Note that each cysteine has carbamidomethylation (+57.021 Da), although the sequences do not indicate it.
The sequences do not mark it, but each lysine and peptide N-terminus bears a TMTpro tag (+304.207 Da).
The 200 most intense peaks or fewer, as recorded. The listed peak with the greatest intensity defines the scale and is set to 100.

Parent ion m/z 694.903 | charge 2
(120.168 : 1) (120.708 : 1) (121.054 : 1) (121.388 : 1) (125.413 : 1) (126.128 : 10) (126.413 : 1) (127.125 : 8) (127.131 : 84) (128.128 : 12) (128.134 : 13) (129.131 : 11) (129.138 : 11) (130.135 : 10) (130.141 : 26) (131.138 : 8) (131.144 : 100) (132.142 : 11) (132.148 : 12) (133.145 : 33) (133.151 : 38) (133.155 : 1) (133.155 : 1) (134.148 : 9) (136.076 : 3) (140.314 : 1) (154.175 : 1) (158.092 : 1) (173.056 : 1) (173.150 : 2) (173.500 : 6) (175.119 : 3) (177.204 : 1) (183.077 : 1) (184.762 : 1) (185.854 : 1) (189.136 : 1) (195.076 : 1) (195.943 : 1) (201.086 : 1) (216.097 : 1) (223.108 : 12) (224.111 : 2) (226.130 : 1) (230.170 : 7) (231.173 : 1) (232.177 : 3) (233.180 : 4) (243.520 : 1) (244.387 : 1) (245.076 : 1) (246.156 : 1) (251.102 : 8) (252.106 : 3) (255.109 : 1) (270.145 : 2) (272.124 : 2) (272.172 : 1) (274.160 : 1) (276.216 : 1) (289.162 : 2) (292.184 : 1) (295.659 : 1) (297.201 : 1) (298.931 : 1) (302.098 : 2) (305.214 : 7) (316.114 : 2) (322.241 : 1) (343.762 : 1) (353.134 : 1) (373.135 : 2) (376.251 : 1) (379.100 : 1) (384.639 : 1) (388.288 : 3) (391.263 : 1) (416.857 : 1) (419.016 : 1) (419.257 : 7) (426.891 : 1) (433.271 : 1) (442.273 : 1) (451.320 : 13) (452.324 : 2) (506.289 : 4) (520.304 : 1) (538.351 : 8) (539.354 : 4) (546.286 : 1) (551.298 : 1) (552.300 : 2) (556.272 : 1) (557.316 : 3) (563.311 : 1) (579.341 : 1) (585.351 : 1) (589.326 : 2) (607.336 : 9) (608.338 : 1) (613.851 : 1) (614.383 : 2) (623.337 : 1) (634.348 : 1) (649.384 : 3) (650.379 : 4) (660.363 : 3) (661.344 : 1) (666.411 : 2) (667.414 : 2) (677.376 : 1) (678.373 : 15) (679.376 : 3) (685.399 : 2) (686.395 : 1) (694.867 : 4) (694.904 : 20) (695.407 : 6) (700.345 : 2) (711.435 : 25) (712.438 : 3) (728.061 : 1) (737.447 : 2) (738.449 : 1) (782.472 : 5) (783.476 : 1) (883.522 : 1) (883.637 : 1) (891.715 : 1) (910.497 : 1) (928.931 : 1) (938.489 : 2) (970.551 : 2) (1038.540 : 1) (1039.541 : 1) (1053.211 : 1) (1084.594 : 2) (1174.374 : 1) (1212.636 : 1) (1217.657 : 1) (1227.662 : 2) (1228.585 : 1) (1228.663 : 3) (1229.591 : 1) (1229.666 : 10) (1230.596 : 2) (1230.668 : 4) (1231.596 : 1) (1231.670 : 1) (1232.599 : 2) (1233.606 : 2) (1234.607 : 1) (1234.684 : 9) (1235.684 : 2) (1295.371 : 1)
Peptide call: NSTAPYK
Probability: 0.99
Mods: only the fixed ones | Elemental formula: C50[13C]14H103N11[15N]4O18 | Monoisotopic mass: 1387.7957 Da
Ions assigned: 126.128 -> tag reporter; 127.125 -> tag reporter; 127.131 -> tag reporter; 128.128 -> tag reporter; 128.134 -> tag reporter; 129.131 -> tag reporter; 129.138 -> tag reporter; 130.135 -> tag reporter; 130.141 -> tag reporter; 131.138 -> tag reporter; 131.144 -> tag reporter; 132.142 -> tag reporter; 132.148 -> tag reporter; 133.145 -> tag reporter; 133.151 -> tag reporter; 133.155 -> tag reporter; 133.155 -> tag reporter; 134.148 -> tag reporter; 136.076 -> immonium Y; 270.145 -> int. TAP; 305.214 -> whole tag; 391.263 -> a1; 419.257 -> b1; 451.320 -> y1; 452.324 -> y1 M+1; 506.289 -> b2; 579.341 -> a3; 589.326 -> b3-H2O; 607.336 -> b3; 608.338 -> b3 M+1; 614.383 -> y2; 650.379 -> a4; 660.363 -> b4-H2O; 661.344 -> b4-NH3; 678.373 -> b4; 679.376 -> b4 M+1; 694.904 -> p^2; 695.407 -> p^2 M+1; 711.435 -> y3; 712.438 -> y3 M+1; 782.472 -> y4; 783.476 -> y4 M+1; 883.522 -> y5; 910.497 -> a6; 938.489 -> b6; 970.551 -> y6

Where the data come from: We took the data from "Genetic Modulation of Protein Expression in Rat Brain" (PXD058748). The sample is from Rattus norvegicus. Experimental condition: material: whole brain. Peptides were generated by digestion with trypsin. These are HCD spectra acquired on Orbitrap Fusion.